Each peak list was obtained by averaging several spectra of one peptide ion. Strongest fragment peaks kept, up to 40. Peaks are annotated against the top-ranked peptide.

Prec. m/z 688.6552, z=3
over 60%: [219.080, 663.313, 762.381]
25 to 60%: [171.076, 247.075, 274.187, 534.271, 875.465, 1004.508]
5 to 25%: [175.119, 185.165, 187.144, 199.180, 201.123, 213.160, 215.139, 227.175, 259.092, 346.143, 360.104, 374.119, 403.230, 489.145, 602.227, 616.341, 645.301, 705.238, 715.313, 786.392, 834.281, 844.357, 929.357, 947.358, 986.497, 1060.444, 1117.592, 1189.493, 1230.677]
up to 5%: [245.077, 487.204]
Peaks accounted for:
y1	175.12
y2	274.19
y3	403.23
y4	534.27
y5	663.31
y6	762.38
y7	875.47
y8	1004.51
y9	1117.59
y10	1230.68
b2	247.08
b3	346.14
b6	705.24
b7	834.28
b8	947.36
b9	1060.44
b10	1189.49
y5-H2O	645.30
y8-H2O	986.50
b8-H2O	929.36
a2	219.08
LV-CO internal	185.17
LL-CO internal	199.18
LV internal	213.16
LL internal	227.18
DE internal	245.08
EE internal	259.09
DDE internal	360.10
DEE internal	374.12
DEEL internal	487.20
DDEE internal	489.15
ID: DMVDDEELLELVEMEVR, 0.99
Molecular formula: C86H142N20O34S2
Monoisotopic mass: 2062.9439 Da
Matched intensity: 88%
Cleavages seen: 13 of 16
Residues whose order the peaks leave open: D1-M2, D4-E6

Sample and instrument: organism=Escherichia coli. Fragmentation method: HCD.